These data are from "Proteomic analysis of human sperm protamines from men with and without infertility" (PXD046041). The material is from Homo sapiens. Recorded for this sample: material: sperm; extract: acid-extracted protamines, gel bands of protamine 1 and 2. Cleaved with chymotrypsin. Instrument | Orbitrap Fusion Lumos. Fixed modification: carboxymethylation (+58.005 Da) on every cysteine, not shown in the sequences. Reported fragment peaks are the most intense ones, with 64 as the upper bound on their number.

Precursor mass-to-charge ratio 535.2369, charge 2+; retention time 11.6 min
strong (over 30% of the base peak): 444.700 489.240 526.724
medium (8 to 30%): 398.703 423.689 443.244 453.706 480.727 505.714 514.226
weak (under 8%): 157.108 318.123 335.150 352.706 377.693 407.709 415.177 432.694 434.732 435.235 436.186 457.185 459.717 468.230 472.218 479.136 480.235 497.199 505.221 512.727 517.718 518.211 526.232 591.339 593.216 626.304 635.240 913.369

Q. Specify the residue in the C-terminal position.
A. Tyrosine (Y).

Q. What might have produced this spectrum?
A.
1) RCCRPRY | 0.99

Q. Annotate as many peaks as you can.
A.
435.24	y3 +PRY
591.34	y4 +R
913.37	y6 +CC
457.19	y6 2+
318.12	b2 +RC
479.14	b3 +C
635.24	b4 +R
444.70	b6 2+ +PR
436.19	b6-NH3 2+
526.23	p-H2O 2+
526.72	p-NH3 2+
415.18	internal-CRP

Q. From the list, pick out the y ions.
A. y3, y4 and y6.

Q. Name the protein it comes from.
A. Sperm protamine P1 (PRM1, P04553), residues 38 to 44.

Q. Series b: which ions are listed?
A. b2, b3, b4 and b6.

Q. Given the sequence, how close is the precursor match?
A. m/z (calc) = 535.2369; error = -0.1 ppm.